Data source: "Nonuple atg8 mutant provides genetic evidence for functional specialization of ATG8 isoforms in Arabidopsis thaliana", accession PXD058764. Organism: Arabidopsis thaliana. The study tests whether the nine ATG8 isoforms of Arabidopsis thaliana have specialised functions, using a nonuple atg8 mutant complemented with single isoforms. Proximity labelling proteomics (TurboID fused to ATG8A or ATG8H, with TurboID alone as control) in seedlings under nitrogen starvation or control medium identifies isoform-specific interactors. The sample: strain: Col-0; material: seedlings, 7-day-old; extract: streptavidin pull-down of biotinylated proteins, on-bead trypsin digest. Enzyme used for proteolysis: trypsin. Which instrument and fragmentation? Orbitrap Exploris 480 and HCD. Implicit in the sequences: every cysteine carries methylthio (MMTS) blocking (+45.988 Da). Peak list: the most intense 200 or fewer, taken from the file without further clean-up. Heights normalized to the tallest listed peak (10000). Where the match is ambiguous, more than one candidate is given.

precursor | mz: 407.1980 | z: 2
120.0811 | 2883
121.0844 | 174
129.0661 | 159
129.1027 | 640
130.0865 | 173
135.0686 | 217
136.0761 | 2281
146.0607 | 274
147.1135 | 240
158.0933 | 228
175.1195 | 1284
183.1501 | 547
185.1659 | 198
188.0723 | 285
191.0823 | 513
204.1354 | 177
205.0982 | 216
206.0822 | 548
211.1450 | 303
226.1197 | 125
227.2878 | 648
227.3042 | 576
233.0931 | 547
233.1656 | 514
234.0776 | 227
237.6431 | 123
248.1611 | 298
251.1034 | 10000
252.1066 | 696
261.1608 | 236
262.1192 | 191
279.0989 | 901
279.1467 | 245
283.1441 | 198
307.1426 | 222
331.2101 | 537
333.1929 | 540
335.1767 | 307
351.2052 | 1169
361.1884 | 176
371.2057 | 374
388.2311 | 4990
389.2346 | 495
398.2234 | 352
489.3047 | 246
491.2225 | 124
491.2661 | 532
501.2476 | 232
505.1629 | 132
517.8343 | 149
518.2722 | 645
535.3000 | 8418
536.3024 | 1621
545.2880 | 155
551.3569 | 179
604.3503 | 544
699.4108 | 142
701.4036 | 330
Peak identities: 251.10 a2; 535.30 y5; 388.23 y4; 120.08 imm(F); 136.08 imm(Y); 536.30 y5 iso1; 175.12 y1; 279.10 b2; 252.11 a2 iso1; 518.27 y5-NH3; 331.21 y3; 389.23 y4 iso1; 371.21 y4-NH3; 158.09 y1-NH3; 205.10 internal FG; 262.12 internal FGG; 361.19 internal FGGV; 121.08 imm(F) iso1
Sequence: DYFGGVR
Estimated confidence: 85%
Elemental formula: C37H52N10O11 | Precursor error: -0.3 ppm | Bonds covered: 4 of 6 | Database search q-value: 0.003 | Neutral mass: 812.381 Da